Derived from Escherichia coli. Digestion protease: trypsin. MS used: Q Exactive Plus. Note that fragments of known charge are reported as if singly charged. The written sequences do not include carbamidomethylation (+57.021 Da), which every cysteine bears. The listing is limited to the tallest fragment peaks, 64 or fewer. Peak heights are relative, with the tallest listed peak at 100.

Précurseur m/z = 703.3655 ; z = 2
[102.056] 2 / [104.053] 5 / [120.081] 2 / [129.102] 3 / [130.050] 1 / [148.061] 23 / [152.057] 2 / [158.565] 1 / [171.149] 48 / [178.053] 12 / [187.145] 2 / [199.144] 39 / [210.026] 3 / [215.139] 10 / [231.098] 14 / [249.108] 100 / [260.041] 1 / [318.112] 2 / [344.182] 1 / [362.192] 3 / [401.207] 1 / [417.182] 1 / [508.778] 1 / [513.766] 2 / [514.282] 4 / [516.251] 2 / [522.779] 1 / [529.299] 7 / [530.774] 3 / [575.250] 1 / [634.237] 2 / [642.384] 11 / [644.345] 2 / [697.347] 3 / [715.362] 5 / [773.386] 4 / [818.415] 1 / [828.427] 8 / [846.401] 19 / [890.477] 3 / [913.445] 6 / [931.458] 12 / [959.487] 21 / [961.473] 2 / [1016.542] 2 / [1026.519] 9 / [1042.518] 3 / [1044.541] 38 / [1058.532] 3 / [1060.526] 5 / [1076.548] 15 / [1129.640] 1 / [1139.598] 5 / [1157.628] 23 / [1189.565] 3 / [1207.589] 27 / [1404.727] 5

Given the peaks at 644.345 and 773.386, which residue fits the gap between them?
Between the peaks lies a gap of 129.041, matching glutamate (E), for which the residue mass is 129.043.

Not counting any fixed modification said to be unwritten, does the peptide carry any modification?
No modification to report.

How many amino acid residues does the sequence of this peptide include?
Residues: 13.

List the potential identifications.
VVMGEKEGTLITE [confident, 99%]

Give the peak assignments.
y2 = 249.108, a2 = 171.149, b2 = 199.144, b10 = 1044.541, y11 = 1207.589, y1 = 148.061, b11 = 1157.628, y10 = 1076.548, y2-18 = 231.098, b9 = 931.458, TL internal = 215.139, b9-18 = 913.445, imm. M = 104.053, b7 = 773.386, y3 = 362.192, y8 = 890.477, y10-18 = 1058.532, b10-18^2 = 513.766, imm. E = 102.056, MGE internal = 318.112, b6 = 644.345, TL-28 internal = 187.145, a10 = 1016.542, b5 = 516.251, y3-18 = 344.182, y1-18 = 130.050, b10^2 = 522.779, VMGE internal = 417.182

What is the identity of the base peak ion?
m/z 249.108 is y2: the last 2 residues (TE), charge 1+.

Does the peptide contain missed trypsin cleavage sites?
No cut occurred after K6, so the count is 1.

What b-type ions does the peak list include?
b2, b5, b6, b7, b9, b10 and b11.

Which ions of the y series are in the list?
y1, y2, y3, y8, y10 and y11.